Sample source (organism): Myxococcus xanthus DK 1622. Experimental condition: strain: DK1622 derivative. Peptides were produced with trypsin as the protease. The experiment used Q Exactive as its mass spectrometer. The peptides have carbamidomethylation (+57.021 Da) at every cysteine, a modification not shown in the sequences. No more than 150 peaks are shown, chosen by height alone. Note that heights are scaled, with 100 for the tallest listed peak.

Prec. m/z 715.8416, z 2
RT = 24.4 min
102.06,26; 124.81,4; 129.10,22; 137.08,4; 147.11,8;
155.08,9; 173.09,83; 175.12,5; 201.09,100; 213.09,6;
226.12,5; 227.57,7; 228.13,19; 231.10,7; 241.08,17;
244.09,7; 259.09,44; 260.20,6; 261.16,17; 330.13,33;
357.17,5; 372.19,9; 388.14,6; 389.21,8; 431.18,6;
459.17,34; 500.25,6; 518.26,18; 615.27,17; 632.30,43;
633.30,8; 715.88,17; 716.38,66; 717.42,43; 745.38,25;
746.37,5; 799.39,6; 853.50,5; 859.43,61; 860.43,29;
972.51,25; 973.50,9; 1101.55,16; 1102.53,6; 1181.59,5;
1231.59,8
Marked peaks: y1 (147.11); y2 (261.16); y3 (389.21); y4 (518.26); y5 (632.30); y6 (745.38); y7 (859.43); y8 (972.51); y9 (1101.55); b2 (201.09); b3 (330.13); b4 (459.17); b7 (799.39); y1-H2O (129.10); y3-NH3 (372.19); y4-H2O (500.25); y5-NH3 (615.27); a2 (173.09); a4 (431.18); int IN (228.13); int EE-CO (231.10); int EE-H2O (241.08); int NE (244.09); int EE (259.09); int EIN (357.17); int EEE (388.14); E immonium (102.06); y5 13C (633.30); y7 13C (860.43); y8 13C (973.50)
Best hit: AEEEININEQNK (prob. 99%)
Modified residues: none; Elemental formula: C58H95N17O25; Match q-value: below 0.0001; Source protein: Inner membrane protein YqiK (MXAN_3571, Q1D6G2); Taxon: Myxococcus xanthus; Order not shown by the fragments: A1-E2